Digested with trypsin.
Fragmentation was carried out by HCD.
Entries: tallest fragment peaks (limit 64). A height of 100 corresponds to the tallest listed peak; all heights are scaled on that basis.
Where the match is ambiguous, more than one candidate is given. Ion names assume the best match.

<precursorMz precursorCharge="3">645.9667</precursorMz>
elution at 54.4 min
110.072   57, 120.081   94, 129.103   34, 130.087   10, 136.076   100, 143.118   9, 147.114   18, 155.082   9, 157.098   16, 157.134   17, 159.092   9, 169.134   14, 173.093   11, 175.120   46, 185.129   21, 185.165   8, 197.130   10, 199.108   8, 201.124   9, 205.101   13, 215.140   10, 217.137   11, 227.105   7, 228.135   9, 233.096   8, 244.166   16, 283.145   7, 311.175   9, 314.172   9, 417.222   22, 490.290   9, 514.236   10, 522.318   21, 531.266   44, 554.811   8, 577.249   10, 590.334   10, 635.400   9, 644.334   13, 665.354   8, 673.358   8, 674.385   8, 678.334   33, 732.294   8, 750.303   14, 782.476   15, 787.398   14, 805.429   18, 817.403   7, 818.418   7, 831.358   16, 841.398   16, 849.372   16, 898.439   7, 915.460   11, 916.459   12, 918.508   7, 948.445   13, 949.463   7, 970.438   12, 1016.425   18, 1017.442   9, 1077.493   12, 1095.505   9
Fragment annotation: 110.072: imm H, 120.081: imm F, 136.076: imm Y, 173.093: a2, 175.120: y1, 417.222: y4, 514.236: y5-NH3, 531.266: y5, 678.334: y6, 750.303: b7-H2O, 841.398: y7, 849.372: b8-H2O, 948.445: b9-H2O, 970.438: y8, 1077.493: b10-H2O, 1095.505: b10
Best candidate: EADDLHSVVEYFNGANR
Est. probability: 0.90
Competing matches: none found
Mods: none; Theoretical neutral mass: 1934.8759 Da; Error: +1.2 ppm; Share of listed intensity explained: 48%; Backbone bonds with an ion: 6 of 16; Measured neutral mass: 1934.878 Da; Order not shown by the fragments: E1-V9, G14-N16
Probable second peptide in the scan: TM[Oxidation]EINPENAIMEELRK, charge 3, m/z 645.32; its peaks: 147.114: y1, 674.385: y5, 805.429: y6, 831.358: b7, 918.508: y7